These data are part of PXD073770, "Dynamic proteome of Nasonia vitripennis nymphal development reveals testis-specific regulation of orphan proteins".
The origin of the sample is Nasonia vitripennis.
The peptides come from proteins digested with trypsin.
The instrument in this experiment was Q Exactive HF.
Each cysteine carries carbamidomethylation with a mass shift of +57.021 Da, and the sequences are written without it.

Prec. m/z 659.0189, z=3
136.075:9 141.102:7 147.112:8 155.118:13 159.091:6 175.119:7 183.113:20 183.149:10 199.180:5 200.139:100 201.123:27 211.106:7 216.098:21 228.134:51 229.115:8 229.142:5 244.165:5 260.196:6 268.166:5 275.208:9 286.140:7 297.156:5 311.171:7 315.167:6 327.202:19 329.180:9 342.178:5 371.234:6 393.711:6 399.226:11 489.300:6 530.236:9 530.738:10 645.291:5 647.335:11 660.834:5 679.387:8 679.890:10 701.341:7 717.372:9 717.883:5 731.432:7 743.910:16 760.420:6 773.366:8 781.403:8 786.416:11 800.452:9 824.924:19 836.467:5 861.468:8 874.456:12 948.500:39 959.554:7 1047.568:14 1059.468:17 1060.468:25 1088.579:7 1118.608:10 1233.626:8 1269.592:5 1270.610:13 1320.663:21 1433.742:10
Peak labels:
- 147.112: y1
- 183.113: internal LS-18
- 200.139: a2
- 201.123: internal LS
- 211.106: b2-17
- 216.098: internal SQ
- 228.134: b2
- 275.208: y2
- 286.140: internal DAV
- 311.171: internal SQL-18
- 315.167: y5-18^2
- 327.202: b3
- 329.180: internal SQL
- 647.335: y5
- 660.834: y12^2
- 717.372: y13^2
- 760.420: y6
- 781.403: y14^2
- 824.924: y15^2
- 861.468: y7
- 874.456: y16^2
- 948.500: y8
- 1047.568: y9
- 1118.608: y10
- 1233.626: y11
- 1320.663: y12
- 1433.742: y13
Ranking:
1. NLVSQLSDAVSTIEQDKK: 99%
Calculated mass: 1974.0269 Da
Mass error: +4.0 ppm
Source protein: Methylglutaconyl-CoA hydratase, mitochondrial (100121877, A0A7M7G5J9)
Residues: 68-85
Observed mass: 1974.035 Da
Order taken from the database: N1-L2, E14-D16